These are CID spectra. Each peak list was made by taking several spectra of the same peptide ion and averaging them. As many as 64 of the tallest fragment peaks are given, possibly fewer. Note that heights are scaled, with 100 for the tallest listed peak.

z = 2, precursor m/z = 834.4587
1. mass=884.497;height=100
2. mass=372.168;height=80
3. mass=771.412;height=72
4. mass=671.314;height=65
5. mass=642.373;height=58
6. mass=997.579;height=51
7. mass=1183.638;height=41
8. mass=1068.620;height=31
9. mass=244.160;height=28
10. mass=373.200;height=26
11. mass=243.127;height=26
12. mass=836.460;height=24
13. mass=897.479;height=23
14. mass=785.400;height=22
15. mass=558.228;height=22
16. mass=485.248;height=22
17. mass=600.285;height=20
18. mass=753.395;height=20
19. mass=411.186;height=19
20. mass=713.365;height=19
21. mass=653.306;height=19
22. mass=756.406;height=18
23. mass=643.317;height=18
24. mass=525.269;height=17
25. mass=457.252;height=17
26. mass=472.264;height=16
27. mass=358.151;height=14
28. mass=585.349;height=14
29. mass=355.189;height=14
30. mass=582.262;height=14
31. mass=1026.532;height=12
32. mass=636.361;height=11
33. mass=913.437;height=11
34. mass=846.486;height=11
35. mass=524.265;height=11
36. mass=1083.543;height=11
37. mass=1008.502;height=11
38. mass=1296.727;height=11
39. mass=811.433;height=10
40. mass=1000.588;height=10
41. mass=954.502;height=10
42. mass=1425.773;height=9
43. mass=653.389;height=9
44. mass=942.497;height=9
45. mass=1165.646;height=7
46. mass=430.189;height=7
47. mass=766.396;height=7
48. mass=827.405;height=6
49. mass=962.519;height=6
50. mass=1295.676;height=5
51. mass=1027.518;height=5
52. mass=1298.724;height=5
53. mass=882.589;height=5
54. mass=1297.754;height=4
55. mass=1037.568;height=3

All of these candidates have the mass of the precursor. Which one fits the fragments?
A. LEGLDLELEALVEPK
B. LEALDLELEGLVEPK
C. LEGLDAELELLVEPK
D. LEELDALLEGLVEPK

Answer: D (LEELDALLEGLVEPK).

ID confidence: 99%
Explained peaks:
243.127 → b(2)
244.160 → y(2)
355.189 → y(3)-H2O
358.151 → int. ELD
372.168 → b(3)
373.200 → y(3)
457.252 → a(4)
472.264 → y(4)
485.248 → b(4)
582.262 → b(5)-H2O
585.349 → y(5)
600.285 → b(5)
642.373 → y(6)
643.317 → a(6)
653.306 → b(6)-H2O
671.314 → b(6)
713.365 → y(13) 2+
753.395 → y(7)-H2O
766.396 → b(7)-H2O
771.412 → y(7)
884.497 → y(8)
897.479 → b(8)
997.579 → y(9)
1008.502 → b(9)-H2O
1026.532 → b(9)
1068.620 → y(10)
1083.543 → b(10)
1165.646 → y(11)-H2O
1183.638 → y(11)
1295.676 → b(12)
1296.727 → y(12)
1425.773 → y(13)